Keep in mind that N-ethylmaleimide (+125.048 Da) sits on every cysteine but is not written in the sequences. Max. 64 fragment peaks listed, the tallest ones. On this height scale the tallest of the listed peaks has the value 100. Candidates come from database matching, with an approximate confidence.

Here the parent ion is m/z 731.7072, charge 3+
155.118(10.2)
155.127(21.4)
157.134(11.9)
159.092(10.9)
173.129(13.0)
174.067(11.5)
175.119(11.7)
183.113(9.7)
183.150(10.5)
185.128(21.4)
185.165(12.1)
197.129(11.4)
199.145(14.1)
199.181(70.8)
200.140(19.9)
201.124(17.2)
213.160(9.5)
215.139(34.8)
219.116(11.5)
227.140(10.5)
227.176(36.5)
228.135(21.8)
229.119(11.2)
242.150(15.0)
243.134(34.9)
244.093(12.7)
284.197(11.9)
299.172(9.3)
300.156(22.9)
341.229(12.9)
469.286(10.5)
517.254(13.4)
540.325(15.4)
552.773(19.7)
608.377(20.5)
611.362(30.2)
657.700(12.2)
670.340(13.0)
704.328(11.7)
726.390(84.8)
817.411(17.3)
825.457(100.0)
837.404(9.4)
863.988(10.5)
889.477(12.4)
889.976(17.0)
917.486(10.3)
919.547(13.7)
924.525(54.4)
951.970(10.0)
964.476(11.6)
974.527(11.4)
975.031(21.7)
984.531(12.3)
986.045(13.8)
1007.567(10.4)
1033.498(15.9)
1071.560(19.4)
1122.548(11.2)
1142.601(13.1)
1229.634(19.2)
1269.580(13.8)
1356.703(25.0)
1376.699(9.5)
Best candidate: IIGADAEFFSAM[Oxidation]VVDAAQSVK[Label:13C(6)15N(2)]
Confidence in the match: very high
Molecular formula: C91[13C]6H153N21[15N]2O32S
Mass error: +3.8 ppm
Explained intensity: 53%
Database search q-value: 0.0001
From protein: T-complex protein 1 subunit alpha (CCT1, P12613)
Protein positions: 163-183
Taxon: Drosophila melanogaster
Observed mass: 2192.100 Da
Order taken from the database: A4-E7, S19-V20
What each peak is:
155.118(10.2) [unassigned]
155.127(21.4) [y1]
157.134(11.9) [unassigned]
159.092(10.9) [unassigned]
173.129(13.0) [unassigned]
174.067(11.5) [unassigned]
175.119(11.7) [unassigned]
183.113(9.7) [unassigned]
183.150(10.5) [unassigned]
185.128(21.4) [unassigned]
185.165(12.1) [unassigned]
197.129(11.4) [unassigned]
199.145(14.1) [internal VV]
199.181(70.8) [a2]
200.140(19.9) [unassigned]
201.124(17.2) [unassigned]
213.160(9.5) [unassigned]
215.139(34.8) [unassigned]
219.116(11.5) [unassigned]
227.140(10.5) [unassigned]
227.176(36.5) [b2]
228.135(21.8) [unassigned]
229.119(11.2) [unassigned]
242.150(15.0) [internal IGA]
243.134(34.9) [unassigned]
244.093(12.7) [internal GAD]
284.197(11.9) [b3]
299.172(9.3) [unassigned]
300.156(22.9) [unassigned]
341.229(12.9) [y3]
469.286(10.5) [y4]
517.254(13.4) [unassigned]
540.325(15.4) [y5]
552.773(19.7) [unassigned]
608.377(20.5) [unassigned]
611.362(30.2) [y6]
657.700(12.2) [unassigned]
670.340(13.0) [b7]
704.328(11.7) [unassigned]
726.390(84.8) [y7]
817.411(17.3) [b8]
825.457(100.0) [y8]
837.404(9.4) [unassigned]
863.988(10.5) [unassigned]
889.477(12.4) [unassigned]
889.976(17.0) [unassigned]
917.486(10.3) [unassigned]
919.547(13.7) [unassigned]
924.525(54.4) [y9]
951.970(10.0) [unassigned]
964.476(11.6) [b9]
974.527(11.4) [unassigned]
975.031(21.7) [unassigned]
984.531(12.3) [unassigned]
986.045(13.8) [unassigned]
1007.567(10.4) [y10-64]
1033.498(15.9) [b10-18]
1071.560(19.4) [y10]
1122.548(11.2) [b11]
1142.601(13.1) [y11]
1229.634(19.2) [y12]
1269.580(13.8) [b12]
1356.703(25.0) [unassigned]
1376.699(9.5) [y13]

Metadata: The material is from Drosophila melanogaster. Sample details: strain: S2R+; material: cells; silac mix: Hakai knockdown (heavy) vs lacZ control knockdown (light), forward. Protein digestion was performed with trypsin. MS2 spectra: HCD, acquired on Q Exactive Plus.